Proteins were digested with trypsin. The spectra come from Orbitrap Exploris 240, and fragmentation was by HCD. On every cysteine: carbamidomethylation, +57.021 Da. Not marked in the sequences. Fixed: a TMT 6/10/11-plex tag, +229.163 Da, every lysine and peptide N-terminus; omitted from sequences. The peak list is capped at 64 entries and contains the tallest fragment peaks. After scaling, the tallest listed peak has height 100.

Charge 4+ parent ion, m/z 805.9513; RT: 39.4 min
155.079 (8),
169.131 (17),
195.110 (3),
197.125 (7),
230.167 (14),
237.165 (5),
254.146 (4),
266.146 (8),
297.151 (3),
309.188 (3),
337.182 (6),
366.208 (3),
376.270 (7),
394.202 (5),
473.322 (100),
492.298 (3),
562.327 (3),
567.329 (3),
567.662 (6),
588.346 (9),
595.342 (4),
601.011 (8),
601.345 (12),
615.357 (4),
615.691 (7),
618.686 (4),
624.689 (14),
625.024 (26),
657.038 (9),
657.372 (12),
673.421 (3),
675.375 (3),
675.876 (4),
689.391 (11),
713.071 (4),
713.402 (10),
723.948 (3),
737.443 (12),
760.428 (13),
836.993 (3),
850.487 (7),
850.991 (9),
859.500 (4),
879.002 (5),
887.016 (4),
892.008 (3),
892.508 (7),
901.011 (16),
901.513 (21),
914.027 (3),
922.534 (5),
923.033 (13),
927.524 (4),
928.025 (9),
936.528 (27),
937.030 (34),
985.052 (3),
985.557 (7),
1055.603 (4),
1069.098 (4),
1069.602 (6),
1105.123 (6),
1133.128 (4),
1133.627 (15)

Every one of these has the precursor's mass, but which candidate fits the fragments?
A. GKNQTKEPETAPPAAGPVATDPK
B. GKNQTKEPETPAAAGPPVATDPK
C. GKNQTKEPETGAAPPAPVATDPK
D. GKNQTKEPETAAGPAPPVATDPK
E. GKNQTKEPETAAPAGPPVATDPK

GKNQTKEPETAPPAAGPVATDPK, labeled A.

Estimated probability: 0.99
Ions assigned:
473.32 → y2
937.03 → b11 2+ 13C
936.53 → b11 2+
625.02 → b11 3+ 13C
901.51 → b10 2+ 13C
169.13 → PV-CO internal
901.01 → b10 2+
624.69 → b11 3+
230.17 → tag ion
760.43 → y5
737.44 → b7 2+
657.37 → b12 3+ 13C
601.35 → b10 3+ 13C
689.39 → y4
657.04 → b12 3+
588.35 → y3
850.99 → b9 2+ 13C
601.01 → b10 3+
266.15 → APP internal
155.08 → GP internal
376.27 → y1
197.13 → PV internal
850.49 → b9 2+
337.18 → APPA internal
1069.60 → b14 2+ 13C
567.66 → b9 3+ 13C
394.20 → PPAAG internal
237.17 → y2 2+
859.50 → y6
927.52 → b11-H2O 2+
713.07 → b14 3+
1133.13 → b16 2+
1069.10 → b14 2+
254.15 → GPV internal
675.88 → y12 2+ 13C
892.01 → b10-H2O 2+
195.11 → PP internal
567.33 → b9 3+
675.38 → y12 2+
985.05 → b12 2+
297.15 → PAAG internal